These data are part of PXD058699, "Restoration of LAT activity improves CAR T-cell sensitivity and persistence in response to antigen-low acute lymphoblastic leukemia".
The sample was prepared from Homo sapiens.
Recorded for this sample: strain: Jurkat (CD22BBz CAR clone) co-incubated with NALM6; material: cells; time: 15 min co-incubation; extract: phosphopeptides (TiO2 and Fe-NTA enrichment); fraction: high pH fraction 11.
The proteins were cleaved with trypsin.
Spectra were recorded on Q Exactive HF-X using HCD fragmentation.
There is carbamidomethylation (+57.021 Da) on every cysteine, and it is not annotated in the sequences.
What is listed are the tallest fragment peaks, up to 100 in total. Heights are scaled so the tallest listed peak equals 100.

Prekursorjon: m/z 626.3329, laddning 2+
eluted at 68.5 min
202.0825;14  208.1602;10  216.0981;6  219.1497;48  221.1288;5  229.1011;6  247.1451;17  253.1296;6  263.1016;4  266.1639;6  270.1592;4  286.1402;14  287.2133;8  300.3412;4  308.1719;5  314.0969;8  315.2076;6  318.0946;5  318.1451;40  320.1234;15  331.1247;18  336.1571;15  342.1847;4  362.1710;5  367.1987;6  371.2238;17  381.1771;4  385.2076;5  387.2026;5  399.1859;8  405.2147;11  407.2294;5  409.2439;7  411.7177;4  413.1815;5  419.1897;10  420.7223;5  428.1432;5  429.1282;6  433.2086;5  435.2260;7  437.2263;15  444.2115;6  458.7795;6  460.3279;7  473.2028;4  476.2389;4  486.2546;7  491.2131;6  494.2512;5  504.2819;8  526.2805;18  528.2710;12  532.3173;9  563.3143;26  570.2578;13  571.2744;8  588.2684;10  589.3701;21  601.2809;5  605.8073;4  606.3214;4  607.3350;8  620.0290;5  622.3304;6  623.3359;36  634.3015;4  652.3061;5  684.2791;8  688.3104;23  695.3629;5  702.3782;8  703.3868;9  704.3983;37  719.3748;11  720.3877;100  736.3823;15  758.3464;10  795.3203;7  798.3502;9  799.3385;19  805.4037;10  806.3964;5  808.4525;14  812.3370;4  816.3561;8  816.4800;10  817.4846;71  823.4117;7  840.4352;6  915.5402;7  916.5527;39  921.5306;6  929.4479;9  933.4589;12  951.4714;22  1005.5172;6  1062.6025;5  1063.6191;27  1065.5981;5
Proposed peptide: VFDGIPPPYDK[Label:2H(4)], probability 99%
Modified residues: a SILAC label on K11
Calculated mass: 1250.6485 Da
Error: +2.2 ppm
Matched intensity: 26%
Measured neutral mass: 1250.651 Da
Stretches of unproven order: V1-F2, P8-Y9, D10-K11
Fragment assignments:
| m/z | ion |
|---|---|
| 266.16 | y2 +DK[Label:2H(4)] |
| 526.28 | y4 +PY |
| 623.34 | y5 +P |
| 720.39 | y6 +P |
| 1005.52 | y9 +DGI |
| 247.15 | b2 +VF |
| 362.17 | b3 +D |
| 419.19 | b4 +G |
| 702.38 | y6-H2O |
| 494.25 | y9-H2O++ |
| 219.15 | a2 |
| 286.14 | internal DGI |
| 320.12 | internal FDG |
| 433.21 | internal FDGI |
| 473.20 | internal PPYD |
| 570.26 | internal PPPYD |